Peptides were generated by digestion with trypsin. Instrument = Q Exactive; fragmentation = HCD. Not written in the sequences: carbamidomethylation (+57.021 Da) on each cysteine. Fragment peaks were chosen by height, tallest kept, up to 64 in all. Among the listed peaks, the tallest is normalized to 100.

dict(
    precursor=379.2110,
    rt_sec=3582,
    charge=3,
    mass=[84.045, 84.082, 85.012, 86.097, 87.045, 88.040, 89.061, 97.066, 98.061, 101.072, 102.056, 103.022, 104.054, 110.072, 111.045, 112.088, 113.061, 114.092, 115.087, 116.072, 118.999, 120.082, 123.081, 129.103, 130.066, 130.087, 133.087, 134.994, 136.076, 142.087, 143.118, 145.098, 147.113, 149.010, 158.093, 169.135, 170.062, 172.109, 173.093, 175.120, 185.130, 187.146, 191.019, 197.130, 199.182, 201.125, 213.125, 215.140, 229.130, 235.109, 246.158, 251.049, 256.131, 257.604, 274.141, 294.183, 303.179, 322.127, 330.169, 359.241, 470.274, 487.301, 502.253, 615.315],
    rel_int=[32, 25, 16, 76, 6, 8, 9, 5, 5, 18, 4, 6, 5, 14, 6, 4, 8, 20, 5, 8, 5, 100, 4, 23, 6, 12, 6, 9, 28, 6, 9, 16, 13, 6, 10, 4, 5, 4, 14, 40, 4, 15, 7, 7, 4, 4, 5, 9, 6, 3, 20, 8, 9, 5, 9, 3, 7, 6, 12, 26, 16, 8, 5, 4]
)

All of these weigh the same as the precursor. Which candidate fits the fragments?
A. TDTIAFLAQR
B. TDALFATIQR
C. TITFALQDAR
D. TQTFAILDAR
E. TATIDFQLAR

E, peptide TATIDFQLAR. Totals of matched b and y ions: 4 for A, 2 for B, 3 for C, 3 for D and 7 for E.

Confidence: 0.99
Assigned peaks: 175.120 y1; 246.158 y2; 359.241 y3; 487.301 y4; 173.093 b2; 274.141 b3; 502.253 b5; 158.093 y1-NH3; 229.130 y2-NH3; 470.274 y4-NH3; 256.131 b3-H2O; 145.098 a2; 185.130 int(LA); 187.146 int(TI-CO); 197.130 int(TI-H2O); 215.140 int(TI); 330.169 int(TID); 84.045 imm Q-NH3; 86.097 imm L/I; 88.040 imm D; 101.072 imm Q; 112.088 imm R-NH3; 120.082 imm F